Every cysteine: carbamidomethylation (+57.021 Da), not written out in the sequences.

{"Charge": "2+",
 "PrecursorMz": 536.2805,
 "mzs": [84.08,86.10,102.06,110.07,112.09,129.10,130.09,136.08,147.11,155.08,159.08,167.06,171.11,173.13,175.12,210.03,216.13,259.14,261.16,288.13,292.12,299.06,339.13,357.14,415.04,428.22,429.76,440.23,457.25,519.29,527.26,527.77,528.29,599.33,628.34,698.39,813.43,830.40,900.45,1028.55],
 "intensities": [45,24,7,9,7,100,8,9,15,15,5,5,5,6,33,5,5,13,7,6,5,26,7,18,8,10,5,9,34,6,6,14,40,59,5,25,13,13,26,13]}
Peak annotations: 175.12 y(1), 457.25 y(4), 528.29 y(5), 599.33 y(6), 698.39 y(7), 813.43 y(8), 900.45 y(9), 259.14 b(2), 440.23 y(4)-NH3, 357.14 b(3)-NH3, 527.77 parent-NH3(2+), 171.11 VA internal, 84.08 immonium K-NH3, 112.09 immonium R-NH3
Ranked matches: {"[+43.0058]-KSDVAAPQGR": 0.85}
Mods: carbamylation on the N-terminus; Chemical formula: C43H74N16O16; Mass error: -0.4 ppm; Explained intensity: 51%; From protein: Dihydrolipoyllysine-residue acetyltransferase component of pyruvate dehydrogenase complex, mitochondrial (LAT1, P12695); Residues: 164-173; Neutral mass: 1070.546 Da; Order not fixed by the main ion series: P7-G9

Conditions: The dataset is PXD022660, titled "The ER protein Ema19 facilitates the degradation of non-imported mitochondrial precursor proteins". Species in the dataset: Chlamydomonas reinhardtii and Saccharomyces cerevisiae. Sample conditions: material: cell lysate; medium: full medium with 2% glucose; extract: GFP-Trap co-immunoprecipitation, on-bead tryptic digest. The protease used was trypsin. MS instrument: Q Exactive HF. Fragments with a clear isotope pattern were recalculated as singly charged ions.